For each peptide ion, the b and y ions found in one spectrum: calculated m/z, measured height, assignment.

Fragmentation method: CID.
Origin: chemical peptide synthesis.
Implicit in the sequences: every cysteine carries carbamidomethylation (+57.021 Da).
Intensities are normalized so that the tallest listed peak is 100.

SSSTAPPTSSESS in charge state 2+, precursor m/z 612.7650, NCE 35
791.342 [100] [y(8)]
434.188 [30] [b(5)]
1032.448 [6] [b(11)]
862.379 [5] [y(9)]
363.151 [3] [b(4)]
816.373 [3] [b(9)]
531.241 [2] [b(6)]
694.289 [2] [y(7)]
409.157 [2] [y(4)]
1050.459 [2] [y(11)]
193.082 [1] [y(2)]
963.427 [1] [y(10)]
903.405 [1] [b(10)]
1119.480 [1] [b(12)]
496.189 [1] [y(5)]
175.071 [1] [b(2)]
729.341 [1] [b(8)]
322.124 [1] [y(3)]
262.103 [1] [b(3)]
628.294 [1] [b(7)]
1137.491 [1] [y(12)]

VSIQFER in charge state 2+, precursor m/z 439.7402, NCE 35
692.373 [100] [y(5)]
579.289 [95] [y(4)]
346.690 [84] [y(5)^2]
451.230 [67] [y(3)]
779.405 [41] [y(6)]
187.108 [32] [b(2)]
428.250 [22] [b(4)]
175.119 [18] [y(1)]
304.162 [14] [y(2)]
575.319 [8] [b(5)]
390.206 [6] [y(6)^2]
300.192 [6] [b(3)]
704.361 [5] [b(6)]
290.148 [1] [y(4)^2]

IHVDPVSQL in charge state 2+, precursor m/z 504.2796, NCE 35
438.732 [100] [b(8)^2]
661.367 [65] [b(6)]
876.457 [31] [b(8)]
347.193 [26] [y(3)]
748.399 [19] [b(7)]
447.738 [17] [y(8)^2]
331.187 [14] [b(6)^2]
465.246 [13] [b(4)]
562.298 [12] [b(5)]
374.703 [11] [b(7)^2]
543.314 [9] [y(5)]
260.160 [9] [y(2)]
446.261 [6] [y(4)]
350.219 [4] [b(3)]
757.409 [2] [y(7)]
251.150 [2] [b(2)]
658.341 [2] [y(6)]
233.126 [1] [b(4)^2]
281.653 [1] [b(5)^2]
894.468 [1] [y(8)]

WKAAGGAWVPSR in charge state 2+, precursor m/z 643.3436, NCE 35
971.506 [100] [y(10)]
900.469 [41] [y(9)]
829.432 [37] [y(8)]
359.204 [30] [y(3)]
927.484 [25] [b(9)]
550.304 [18] [y(11)^2]
315.182 [15] [b(2)]
458.272 [13] [y(4)]
772.410 [12] [y(7)]
386.219 [12] [b(3)]
457.256 [10] [b(4)]
828.415 [8] [b(8)]
514.277 [5] [b(5)]
715.389 [5] [y(6)]
571.299 [3] [b(6)]
486.257 [2] [y(10)^2]
1111.568 [1] [b(11)]
1099.601 [1] [y(11)]
556.288 [1] [b(11)^2]
1024.536 [1] [b(10)]
262.151 [1] [y(2)]
415.219 [1] [y(8)^2]
358.198 [1] [y(6)^2]
644.352 [1] [y(5)]
286.153 [1] [b(6)^2]
464.245 [1] [b(9)^2]
642.336 [1] [b(7)]

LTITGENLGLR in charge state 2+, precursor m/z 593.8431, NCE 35
859.463 [100] [y(8)]
758.416 [92] [y(7)]
486.777 [69] [y(9)^2]
972.547 [47] [y(9)]
429.271 [25] [b(4)]
345.224 [21] [y(3)]
701.394 [20] [y(6)]
572.352 [18] [y(5)]
215.139 [15] [b(2)]
537.301 [11] [y(10)^2]
842.462 [10] [b(8)]
458.309 [8] [y(4)]
430.235 [7] [y(8)^2]
288.203 [6] [y(2)]
1012.567 [5] [b(10)]
899.483 [5] [b(9)]
729.378 [4] [b(7)]
615.335 [3] [b(6)]
328.223 [3] [b(3)]
1073.595 [2] [y(10)]
175.119 [2] [y(1)]
379.711 [1] [y(7)^2]